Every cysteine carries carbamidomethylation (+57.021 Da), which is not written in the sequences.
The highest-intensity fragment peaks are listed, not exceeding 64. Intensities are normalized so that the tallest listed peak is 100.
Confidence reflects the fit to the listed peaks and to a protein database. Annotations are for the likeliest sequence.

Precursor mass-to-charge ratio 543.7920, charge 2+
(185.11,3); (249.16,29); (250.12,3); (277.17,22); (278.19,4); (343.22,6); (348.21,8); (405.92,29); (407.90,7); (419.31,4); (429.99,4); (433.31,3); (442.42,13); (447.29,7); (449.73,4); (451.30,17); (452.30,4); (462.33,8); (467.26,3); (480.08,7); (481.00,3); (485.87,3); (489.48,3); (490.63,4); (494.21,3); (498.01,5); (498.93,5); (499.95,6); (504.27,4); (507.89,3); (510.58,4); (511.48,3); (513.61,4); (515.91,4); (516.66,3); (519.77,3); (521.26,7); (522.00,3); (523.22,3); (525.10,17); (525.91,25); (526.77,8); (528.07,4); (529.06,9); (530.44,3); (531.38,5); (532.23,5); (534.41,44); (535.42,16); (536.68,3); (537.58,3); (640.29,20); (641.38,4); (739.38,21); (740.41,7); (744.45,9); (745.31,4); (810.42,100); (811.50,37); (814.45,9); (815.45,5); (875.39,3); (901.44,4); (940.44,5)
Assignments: 343.22 y3 +PVK | 640.29 y5 +CH | 739.38 y6 +V | 810.42 y7 +A | 405.92 y7²⁺ | 277.17 b2 +YI | 348.21 b3 +A | 447.29 b4 +V | 744.45 b6 +CH | 940.44 b8 +PV | 249.16 a2 | 419.31 a4 | 462.33 y8²⁺ or y4-H2O | 534.41 precursor-H2O²⁺ | 641.38 y5 isotope | 740.41 y6 isotope | 745.31 b6 isotope | 811.50 y7 isotope
ID: YIAVCHPVK
Confidence: 99%
Calculated monoisotopic mass: 1085.5692 Da; Precursor mass error: +0.2 ppm; Share of listed intensity explained: 58%; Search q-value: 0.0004

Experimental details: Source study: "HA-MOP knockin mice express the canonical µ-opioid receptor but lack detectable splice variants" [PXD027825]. Species sampled: Mus musculus. Enzyme used for proteolysis: trypsin. MS/MS on LTQ Orbitrap Velos, fragmentation by CID. Fragments were measured at unit resolution, so match them within 0.5 m/z.